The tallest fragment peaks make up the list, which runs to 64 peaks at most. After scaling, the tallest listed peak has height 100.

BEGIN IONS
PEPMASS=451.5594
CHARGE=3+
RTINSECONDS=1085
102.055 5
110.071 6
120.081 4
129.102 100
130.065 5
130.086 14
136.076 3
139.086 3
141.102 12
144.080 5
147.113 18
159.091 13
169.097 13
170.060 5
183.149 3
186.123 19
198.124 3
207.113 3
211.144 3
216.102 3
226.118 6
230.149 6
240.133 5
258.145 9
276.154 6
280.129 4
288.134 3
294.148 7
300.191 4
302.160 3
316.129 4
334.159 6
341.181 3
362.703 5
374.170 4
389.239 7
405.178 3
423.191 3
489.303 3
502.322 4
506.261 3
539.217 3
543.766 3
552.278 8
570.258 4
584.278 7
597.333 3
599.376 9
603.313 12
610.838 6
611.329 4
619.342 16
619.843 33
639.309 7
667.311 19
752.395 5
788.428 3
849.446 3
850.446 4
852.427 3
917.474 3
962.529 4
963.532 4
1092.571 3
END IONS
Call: GKWEK(cam)PFEM(ox)K
Match confidence: fairly high, 85%
Could also be: something else (very low, 15%)
Mods: carbamidomethylation on K5 and oxidation on M9
Share of listed intensity explained: 56%
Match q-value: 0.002
Protein's organism: Bos taurus
Neutral mass: 1351.656 Da
Order not fixed by the main ion series: G1-K2, W3-E4
Ions assigned: Imm-E = 102.055, Imm-F = 120.081, y1-H2O+ = 129.102, y1-NH3+ = 130.086, y1+ = 147.113, Imm-W = 159.091, b2-NH3+ = 169.097, b2+ = 186.123, y2-CH4SO+ = 230.149, y2+ = 294.148, y5-CH4SO++ = 302.160, y5++ = 334.159, internal PFE = 374.170, y3-H2O+ = 405.178, y3+ = 423.191, y4-CH4SO+ = 506.261, y8-CH4SO++ = 552.278, y4+ = 570.258, y8++ = 584.278, y5-CH4SO+ = 603.313, y5+ = 667.311, y6-CH4SO+ = 788.428, y6+ = 852.427, y7-CH4SO+ = 917.474

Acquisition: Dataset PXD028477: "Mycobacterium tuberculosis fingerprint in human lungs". Species in the dataset: Homo sapiens and Mycobacterium tuberculosis H37Rv. Sample details: material: exhaled breath condensate; extract: total protein, trypsin digest. Proteins were cut into peptides with trypsin. Data acquired on Q Exactive HF-X.